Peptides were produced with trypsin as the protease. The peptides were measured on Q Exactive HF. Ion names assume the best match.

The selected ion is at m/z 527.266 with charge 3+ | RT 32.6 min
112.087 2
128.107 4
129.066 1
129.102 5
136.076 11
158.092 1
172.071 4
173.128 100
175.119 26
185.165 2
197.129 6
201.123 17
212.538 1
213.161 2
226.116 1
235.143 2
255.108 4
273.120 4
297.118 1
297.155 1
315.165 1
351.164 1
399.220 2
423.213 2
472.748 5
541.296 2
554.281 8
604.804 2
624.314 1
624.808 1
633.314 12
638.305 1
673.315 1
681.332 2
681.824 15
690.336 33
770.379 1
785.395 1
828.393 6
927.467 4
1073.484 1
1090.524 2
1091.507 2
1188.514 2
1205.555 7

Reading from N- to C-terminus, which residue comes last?
Arginine, i.e. R.

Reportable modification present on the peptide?
Nope.

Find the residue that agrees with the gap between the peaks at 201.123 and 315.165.
Observed difference: 114.042. Matching residue: asparagine (N). Residue mass: 114.043.

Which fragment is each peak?
175.119: y1 +R
423.213: y7^2+
472.748: y8^2+ +V
554.281: y9^2+ +Y
604.804: y10^2+ +T
633.314: y11^2+ +G
690.336: y12^2+ +N
201.123: b2 +SL
315.165: b3 +N
158.092: y1-NH3
273.120: y2-NH3
828.393: y7-NH3
927.467: y8-NH3
1090.524: y9-NH3
624.314: y11-H2O^2+
681.332: y12-H2O^2+
681.824: y12-NH3^2+
297.155: b3-H2O
173.128: a2
172.071: NG internal
112.087: R-NH3 immonium
136.076: Y immonium

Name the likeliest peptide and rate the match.
SLNGTYVNGERVDR
How sure: 0.99
Runners-up: none in contention